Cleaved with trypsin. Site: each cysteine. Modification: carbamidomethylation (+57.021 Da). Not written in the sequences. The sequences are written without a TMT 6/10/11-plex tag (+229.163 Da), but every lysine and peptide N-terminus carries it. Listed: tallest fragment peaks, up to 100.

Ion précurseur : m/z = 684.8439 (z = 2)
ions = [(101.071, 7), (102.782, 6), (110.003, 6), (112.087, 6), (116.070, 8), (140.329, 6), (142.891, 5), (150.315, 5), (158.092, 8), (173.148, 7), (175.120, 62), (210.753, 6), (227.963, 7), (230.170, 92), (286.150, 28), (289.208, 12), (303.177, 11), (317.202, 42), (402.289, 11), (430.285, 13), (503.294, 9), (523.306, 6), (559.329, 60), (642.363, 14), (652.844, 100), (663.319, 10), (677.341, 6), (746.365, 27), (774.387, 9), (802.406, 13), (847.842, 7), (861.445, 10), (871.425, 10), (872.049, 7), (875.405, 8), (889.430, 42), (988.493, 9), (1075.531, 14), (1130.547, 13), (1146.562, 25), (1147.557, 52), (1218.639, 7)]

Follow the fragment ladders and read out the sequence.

Taking the precursor at m/z 684.8439 with its charge of 2+, we get a neutral mass of 1367.673 Da.

Start at 19.018 (water plus a proton) and follow the y series from the C-terminus:
y1 175.120: +156.102 = R
y2 303.177: +128.057 = Q
y4 503.294: +200.117 = a gap that could be L/I + S, or T + V
y5 663.319: +160.025 = C(+57.02)
From the final y ion to the full peptide (MH+): 705.36 = an unresolved gap

Beginning at a proton (1.007), read the b ions from the N-terminus:
b1 317.202: +316.195 = S with the terminal +229.16
b2 430.285: +113.083 = L/I
b3 559.329: +129.044 = E

Given the precursor mass, the b ion at 559.329 and the y ion at 663.319 break bonds that are 147.04 apart: M(+15.99)

What the steps support is SLEM(+15.99)C[gap 200.117]QR; they leave the rest open. Any L could be I.

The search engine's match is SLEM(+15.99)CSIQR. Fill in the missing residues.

200.117 Da is SI, whose residues add up to 200.116.
Peptide mass: 1367.674 Da (calculated).

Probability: 0.99
Fragment matches: 101.071 imm Q, 112.087 imm R-NH3, 158.092 y1-NH3+, 175.120 y1+, 230.170 tag ion, 286.150 y2-NH3+, 289.208 a1+, 303.177 y2+, 317.202 b1+, 402.289 a2+, 430.285 b2+, 503.294 y4+, 559.329 b3+, 642.363 b4-CH4SO+, 652.844 prec-CH4SO++, 663.319 y5+, 746.365 y6-CH4SO+, 875.405 y7-CH4SO+, 889.430 b6-CH4SO+, 988.493 y8-CH4SO+